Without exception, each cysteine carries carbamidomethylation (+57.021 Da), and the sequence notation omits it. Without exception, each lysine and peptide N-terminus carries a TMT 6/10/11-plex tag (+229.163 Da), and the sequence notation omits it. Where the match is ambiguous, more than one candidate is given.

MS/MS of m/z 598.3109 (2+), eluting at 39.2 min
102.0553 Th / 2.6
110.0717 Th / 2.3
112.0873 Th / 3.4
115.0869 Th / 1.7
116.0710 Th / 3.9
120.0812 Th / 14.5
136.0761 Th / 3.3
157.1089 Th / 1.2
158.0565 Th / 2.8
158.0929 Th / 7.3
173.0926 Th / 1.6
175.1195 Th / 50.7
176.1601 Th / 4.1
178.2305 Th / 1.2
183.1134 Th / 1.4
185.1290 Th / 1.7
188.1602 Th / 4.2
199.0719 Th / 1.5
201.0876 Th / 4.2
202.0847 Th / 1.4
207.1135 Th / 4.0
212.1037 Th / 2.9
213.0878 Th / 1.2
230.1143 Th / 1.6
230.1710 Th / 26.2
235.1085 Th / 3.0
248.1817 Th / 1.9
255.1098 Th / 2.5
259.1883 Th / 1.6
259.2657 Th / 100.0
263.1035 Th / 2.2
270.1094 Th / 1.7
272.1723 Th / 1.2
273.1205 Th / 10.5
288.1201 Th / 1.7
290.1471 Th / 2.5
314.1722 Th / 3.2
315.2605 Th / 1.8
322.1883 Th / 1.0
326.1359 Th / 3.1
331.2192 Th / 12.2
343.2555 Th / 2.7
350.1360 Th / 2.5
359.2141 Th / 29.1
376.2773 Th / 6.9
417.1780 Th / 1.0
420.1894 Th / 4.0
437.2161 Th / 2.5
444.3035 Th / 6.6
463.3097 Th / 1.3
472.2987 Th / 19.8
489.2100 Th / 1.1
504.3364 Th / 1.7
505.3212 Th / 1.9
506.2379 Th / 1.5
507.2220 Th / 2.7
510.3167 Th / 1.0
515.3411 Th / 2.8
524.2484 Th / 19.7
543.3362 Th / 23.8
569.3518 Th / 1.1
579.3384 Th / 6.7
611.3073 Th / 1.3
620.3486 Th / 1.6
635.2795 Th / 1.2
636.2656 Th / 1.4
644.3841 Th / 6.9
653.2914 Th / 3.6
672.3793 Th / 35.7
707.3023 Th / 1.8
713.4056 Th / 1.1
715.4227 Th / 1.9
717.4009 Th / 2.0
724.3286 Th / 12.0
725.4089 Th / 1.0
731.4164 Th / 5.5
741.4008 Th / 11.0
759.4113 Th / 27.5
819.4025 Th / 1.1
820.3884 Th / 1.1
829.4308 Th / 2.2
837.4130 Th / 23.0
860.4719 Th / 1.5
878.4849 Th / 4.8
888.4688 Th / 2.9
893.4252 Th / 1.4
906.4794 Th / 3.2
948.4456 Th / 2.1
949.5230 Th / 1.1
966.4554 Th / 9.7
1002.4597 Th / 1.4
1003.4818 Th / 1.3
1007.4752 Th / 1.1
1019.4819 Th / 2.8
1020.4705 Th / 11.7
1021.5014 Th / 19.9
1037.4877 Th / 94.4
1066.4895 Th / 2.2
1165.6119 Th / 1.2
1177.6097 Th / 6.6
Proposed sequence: EIAESFDR (99%)
PTMs: only the fixed ones
Error: -0.9 ppm
Explained intensity: 57%
Taxon: Bacillus subtilis
Precursor neutral mass: 1194.607 Da
Order not fixed by the main ion series: none
Peak identities:
- 102.06: immonium E
- 112.09: immonium R-NH3
- 120.08: immonium F
- 157.11: y1-H2O
- 158.09: y1-NH3
- 173.09: internal AE-CO
- 175.12: y1
- 185.13: internal IA
- 201.09: internal AE
- 207.11: internal SF-CO
- 230.17: whole tag
- 235.11: internal SF
- 263.10: internal FD
- 270.11: internal AES-H2O
- 273.12: y2-NH3
- 288.12: internal AES
- 290.15: y2
- 314.17: internal IAE
- 331.22: a1
- 350.14: internal SFD
- 359.21: b1
- 420.19: y3-NH3
- 437.22: y3
- 444.30: a2
- 472.30: b2
- 506.24: y4-H2O
- 507.22: y4-NH3
- 515.34: a3
- 524.25: y4
- 543.34: b3
- 635.28: y5-H2O
- 636.27: y5-NH3
- 644.38: a4
- 653.29: y5
- 672.38: b4
- 707.30: y6-NH3
- 724.33: y6
- 731.42: a5
- 741.40: b5-H2O
- 759.41: b5
- 819.40: y7-H2O
- 820.39: y7-NH3
- 837.41: y7
- 878.48: a6
- 888.47: b6-H2O
- 906.48: b6
- 1021.50: b7

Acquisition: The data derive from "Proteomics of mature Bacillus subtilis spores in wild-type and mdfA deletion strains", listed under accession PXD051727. The sample under study is from Bacillus subtilis PY79. Recorded for this sample: strain: PY79; material: mature spores; extract: high pH reversed-phase peptide fraction; fraction: 1. Peptides were generated by digestion with trypsin. Instrument of acquisition: Orbitrap Fusion.